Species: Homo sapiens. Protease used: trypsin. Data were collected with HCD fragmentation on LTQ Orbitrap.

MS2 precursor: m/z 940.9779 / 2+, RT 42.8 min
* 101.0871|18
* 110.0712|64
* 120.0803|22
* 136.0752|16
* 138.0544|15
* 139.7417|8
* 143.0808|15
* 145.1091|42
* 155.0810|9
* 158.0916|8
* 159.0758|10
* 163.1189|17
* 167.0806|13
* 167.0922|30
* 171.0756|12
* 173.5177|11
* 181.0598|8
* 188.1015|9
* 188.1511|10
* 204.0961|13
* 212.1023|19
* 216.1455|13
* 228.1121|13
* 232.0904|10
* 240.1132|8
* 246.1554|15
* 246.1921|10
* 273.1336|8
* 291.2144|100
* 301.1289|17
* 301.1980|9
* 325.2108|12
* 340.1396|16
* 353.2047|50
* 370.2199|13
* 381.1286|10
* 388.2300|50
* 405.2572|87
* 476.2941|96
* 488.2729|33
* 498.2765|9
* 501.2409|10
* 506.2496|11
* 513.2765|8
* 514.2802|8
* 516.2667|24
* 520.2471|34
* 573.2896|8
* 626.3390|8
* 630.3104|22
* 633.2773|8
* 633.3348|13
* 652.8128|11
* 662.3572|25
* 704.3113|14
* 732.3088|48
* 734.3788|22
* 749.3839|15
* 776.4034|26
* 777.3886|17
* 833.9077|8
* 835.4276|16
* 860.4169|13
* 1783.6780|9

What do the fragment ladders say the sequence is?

The precursor ion at m/z 940.9779 carries charge 2+, so its neutral mass is 1879.941 Da.

y series, reading in from the C-terminus, initial value water plus a proton (19.018):
y1 291.2144: +272.1966 = K(+144.10)
y2 405.2572: +114.0428 = N
y3 476.2941: +71.0369 = A
y4 662.3572: +186.0631 = E(+57.02)
y5 776.4034: +114.0462 = N
Subtract the last y ion from the whole peptide (MH+): 1104.55 = an unread stretch

Series: b; read from: N-terminus; start: a proton (1.007):
b1 216.1455: +215.1382 = A with the terminal +144.10
b2 353.2047: +137.0592 = H
b3 516.2667: +163.0620 = Y
b4 573.2896: +57.0229 = G
b5 630.3104: +57.0208 = G

The complement of y 776.4034 lies 475.24 from b 630.3104: an unread stretch

From these steps alone: (itraq4)-AHYGG<475.24>NE(cam)ANK(itraq4).

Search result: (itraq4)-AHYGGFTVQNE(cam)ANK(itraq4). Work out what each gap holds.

475.24: FTVQ, 475.243 by calculation
Peptide mass: 1879.942 Da (calculated).

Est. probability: 0.90
Fragment matches: 110.0712 [imm(H)], 120.0803 [imm(F)], 136.0752 [imm(Y)], 145.1091 [whole tag], 188.1511 [a1], 216.1455 [b1], 273.1336 [int(HY-CO)], 291.2144 [y1], 301.1289 [int(HY)], 325.2108 [a2], 353.2047 [b2], 388.2300 [y2-NH3], 405.2572 [y2], 476.2941 [y3], 488.2729 [a3], 516.2667 [b3], 573.2896 [b4], 630.3104 [b5], 662.3572 [y4], 776.4034 [y5], 860.4169 [b7-H2O]